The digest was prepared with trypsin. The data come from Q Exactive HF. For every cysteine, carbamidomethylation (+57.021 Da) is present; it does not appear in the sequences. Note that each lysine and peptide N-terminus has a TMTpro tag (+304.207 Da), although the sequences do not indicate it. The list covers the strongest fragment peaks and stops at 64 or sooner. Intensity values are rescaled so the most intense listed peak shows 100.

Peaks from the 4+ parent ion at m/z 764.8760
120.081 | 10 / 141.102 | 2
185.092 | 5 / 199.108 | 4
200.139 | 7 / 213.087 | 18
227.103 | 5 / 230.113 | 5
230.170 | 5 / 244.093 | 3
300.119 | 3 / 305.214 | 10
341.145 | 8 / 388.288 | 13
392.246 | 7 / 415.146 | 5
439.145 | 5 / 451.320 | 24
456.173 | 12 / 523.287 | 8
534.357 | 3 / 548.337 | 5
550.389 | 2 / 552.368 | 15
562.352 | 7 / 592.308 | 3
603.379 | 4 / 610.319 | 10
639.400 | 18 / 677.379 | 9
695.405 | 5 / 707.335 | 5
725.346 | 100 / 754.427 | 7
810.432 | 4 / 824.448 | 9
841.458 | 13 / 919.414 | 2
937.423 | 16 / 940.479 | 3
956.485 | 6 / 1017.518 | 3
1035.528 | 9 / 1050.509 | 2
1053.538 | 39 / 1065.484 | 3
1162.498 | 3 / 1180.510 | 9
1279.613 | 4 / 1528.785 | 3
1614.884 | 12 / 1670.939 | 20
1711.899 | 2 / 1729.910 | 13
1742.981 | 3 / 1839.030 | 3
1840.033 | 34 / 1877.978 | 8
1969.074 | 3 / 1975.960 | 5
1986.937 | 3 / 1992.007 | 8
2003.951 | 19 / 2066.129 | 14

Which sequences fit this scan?
SMSDPDQDFDKEPDSDSTK 99%

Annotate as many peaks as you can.
- 451.320: y1+
- 552.368: y2+
- 639.400: y3+
- 754.427: y4+
- 841.458: y5+
- 956.485: y6+
- 1053.538: y7+
- 1614.884: y9+
- 1729.910: y10+
- 1992.007: y12+
- 392.246: b1+
- 523.287: b2+
- 610.319: b3+
- 725.346: b4+
- 937.423: b6+
- 1065.484: b7+
- 1180.510: b8+
- 2003.951: b12+
- 534.357: y2-H2O+
- 1035.528: y7-H2O+
- 1711.899: y10-H2O+
- 592.308: b3-H2O+
- 707.335: b4-H2O+
- 919.414: b6-H2O+
- 1162.498: b8-H2O+
- 1986.937: b12-NH3+
- 1975.960: a12+
- 185.092: internal DP-CO
- 199.108: internal EP-CO
- 213.087: internal DP
- 227.103: internal EP
- 244.093: internal DQ
- 300.119: internal SDP
- 341.145: internal PDQ
- 415.146: internal SDPD
- 456.173: internal DPDQ
- 548.337: internal DK
- 562.352: internal KE
- 677.379: internal DKE
- 695.405: internal FDK
- 810.432: internal DFDK
- 824.448: internal FDKE
- 120.081: imm. F
- 305.214: whole tag

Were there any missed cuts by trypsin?
Cleavage did not occur after K11; the total is 1.